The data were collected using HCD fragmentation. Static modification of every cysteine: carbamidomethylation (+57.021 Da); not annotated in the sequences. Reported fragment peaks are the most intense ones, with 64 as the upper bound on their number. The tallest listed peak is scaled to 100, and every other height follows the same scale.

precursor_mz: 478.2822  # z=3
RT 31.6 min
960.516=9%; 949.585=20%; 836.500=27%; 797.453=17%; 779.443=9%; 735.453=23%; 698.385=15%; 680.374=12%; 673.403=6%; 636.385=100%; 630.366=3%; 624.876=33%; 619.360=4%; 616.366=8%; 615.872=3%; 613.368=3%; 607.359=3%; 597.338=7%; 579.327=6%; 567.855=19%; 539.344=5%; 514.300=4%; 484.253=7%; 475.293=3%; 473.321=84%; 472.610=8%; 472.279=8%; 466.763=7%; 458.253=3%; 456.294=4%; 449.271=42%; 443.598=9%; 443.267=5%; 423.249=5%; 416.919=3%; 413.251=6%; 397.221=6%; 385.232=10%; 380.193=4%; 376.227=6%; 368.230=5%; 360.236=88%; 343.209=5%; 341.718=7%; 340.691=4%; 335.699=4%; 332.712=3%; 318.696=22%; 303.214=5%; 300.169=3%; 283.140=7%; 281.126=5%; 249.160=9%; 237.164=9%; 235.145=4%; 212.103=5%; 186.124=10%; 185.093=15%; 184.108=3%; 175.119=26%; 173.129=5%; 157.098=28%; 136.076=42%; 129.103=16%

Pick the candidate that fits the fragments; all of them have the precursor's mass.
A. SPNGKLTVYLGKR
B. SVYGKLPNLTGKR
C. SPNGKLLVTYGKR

(A)

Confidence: 99%
Annotated peaks: y1 = 175.119; y2 = 303.214; y3 = 360.236; y4 = 473.321; y4²⁺ = 237.164; y5 = 636.385; y5²⁺ = 318.696; y6 = 735.453; y6²⁺ = 368.230; y7 = 836.500; y8 = 949.585; y8²⁺ = 475.293; y9²⁺ = 539.344; y10²⁺ = 567.855; y11²⁺ = 624.876; y11³⁺ = 416.919; y12²⁺ = 673.403; y12³⁺ = 449.271; b2 = 185.093; b5 = 484.253; b6 = 597.338; b7 = 698.385; b8 = 797.453; b9 = 960.516; y3-NH3 = 343.209; y4-NH3 = 456.294; y5-NH3 = 619.360; y11-H2O²⁺ = 615.872; y11-NH3²⁺ = 616.366; b3-H2O = 281.126; b6-H2O = 579.327; b7-H2O = 680.374; b7-H2O²⁺ = 340.691; b8-H2O = 779.443; a2 = 157.098; precursor-H2O³⁺ = 472.279; precursor-NH3³⁺ = 472.610; internal PN-CO = 184.108; internal GK = 186.124; internal PN = 212.103; internal NGK = 300.169; internal VYL = 376.227; internal PNGK = 397.221; internal NGKL = 413.251; immonium Y = 136.076